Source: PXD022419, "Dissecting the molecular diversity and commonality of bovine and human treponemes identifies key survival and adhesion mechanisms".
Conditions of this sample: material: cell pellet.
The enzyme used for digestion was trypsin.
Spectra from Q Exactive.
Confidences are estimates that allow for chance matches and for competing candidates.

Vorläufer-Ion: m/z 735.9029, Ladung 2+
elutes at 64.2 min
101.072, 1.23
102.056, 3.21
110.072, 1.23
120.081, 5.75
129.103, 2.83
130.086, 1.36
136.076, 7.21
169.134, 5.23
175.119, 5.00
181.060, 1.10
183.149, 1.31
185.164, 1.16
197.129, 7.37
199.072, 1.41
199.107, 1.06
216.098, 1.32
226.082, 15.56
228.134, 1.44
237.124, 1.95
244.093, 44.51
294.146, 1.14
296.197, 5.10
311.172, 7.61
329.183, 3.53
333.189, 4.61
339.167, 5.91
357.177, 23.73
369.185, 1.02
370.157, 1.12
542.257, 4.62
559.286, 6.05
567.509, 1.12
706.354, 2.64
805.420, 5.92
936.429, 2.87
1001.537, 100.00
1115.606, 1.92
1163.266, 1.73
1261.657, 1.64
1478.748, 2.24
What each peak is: 1001.537 = y(9), 244.093 = b(2), 357.177 = b(3), 226.082 = b(2)-H2O, 197.129 = internal PV, 559.286 = y(5), 805.420 = y(7), 339.167 = b(3)-H2O, 120.081 = imm. F, 169.134 = internal PV-CO, 296.197 = internal PVV, 175.119 = y(1), 542.257 = y(5)-NH3, 333.189 = y(3), 329.183 = a(3), 102.056 = a(1), 706.354 = y(6), 228.134 = internal NL, 216.098 = a(2)
Candidate sequences:
1. ENLIPVVFPEGTR (prob. 99%)
Precursor error: +2.3 ppm; Bonds covered: 8 of 12; Measured neutral mass: 1469.791 Da; Residues the ladder does not order: E1-N2, P5-V6, P9-E10, G11-T12